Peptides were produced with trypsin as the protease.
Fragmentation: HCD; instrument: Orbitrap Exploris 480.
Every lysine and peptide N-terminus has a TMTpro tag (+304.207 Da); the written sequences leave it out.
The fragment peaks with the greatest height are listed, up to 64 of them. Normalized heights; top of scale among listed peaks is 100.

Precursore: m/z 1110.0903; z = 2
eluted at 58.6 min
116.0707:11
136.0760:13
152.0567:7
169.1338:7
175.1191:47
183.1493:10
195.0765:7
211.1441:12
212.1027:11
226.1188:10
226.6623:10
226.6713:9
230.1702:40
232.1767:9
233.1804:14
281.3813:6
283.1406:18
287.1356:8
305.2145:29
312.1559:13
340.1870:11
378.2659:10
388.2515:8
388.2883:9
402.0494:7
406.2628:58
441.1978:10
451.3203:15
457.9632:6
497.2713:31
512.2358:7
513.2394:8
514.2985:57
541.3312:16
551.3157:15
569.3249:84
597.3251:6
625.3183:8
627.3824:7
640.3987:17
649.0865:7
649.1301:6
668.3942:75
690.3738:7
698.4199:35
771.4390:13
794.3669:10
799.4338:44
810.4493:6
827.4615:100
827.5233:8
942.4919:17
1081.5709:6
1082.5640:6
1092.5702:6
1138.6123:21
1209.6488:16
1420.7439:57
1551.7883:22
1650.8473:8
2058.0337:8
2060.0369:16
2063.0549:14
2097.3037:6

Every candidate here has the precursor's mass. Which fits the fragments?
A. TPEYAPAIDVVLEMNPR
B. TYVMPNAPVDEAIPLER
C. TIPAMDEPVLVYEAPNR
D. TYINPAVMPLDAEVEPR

TYVMPNAPVDEAIPLER (B). Matched b and y ions per candidate: 2 for A, 16 for B, 2 for C and 4 for D.

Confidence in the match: 99%
Fragment ions:
* 136.0760 = immonium Y
* 175.1191 = y1
* 183.1493 = int. IP-CO
* 211.1441 = int. IP
* 212.1027 = int. PN
* 283.1406 = int. PNA
* 287.1356 = y2-NH3
* 305.2145 = cleaved tag
* 312.1559 = int. PVD
* 340.1870 = int. PLE
* 378.2659 = a1
* 406.2628 = b1
* 441.1978 = int. PVDE
* 497.2713 = y4-NH3
* 512.2358 = int. PVDEA
* 514.2985 = y4
* 541.3312 = a2
* 551.3157 = b2-H2O
* 569.3249 = b2
* 625.3183 = int. PVDEAI
* 627.3824 = y5
* 640.3987 = a3
* 668.3942 = b3
* 698.4199 = y6
* 771.4390 = a4
* 799.4338 = b4
* 827.4615 = y7
* 942.4919 = y8
* 1081.5709 = b7
* 1138.6123 = y10
* 1209.6488 = y11
* 1420.7439 = y13
* 1551.7883 = y14
* 1650.8473 = y15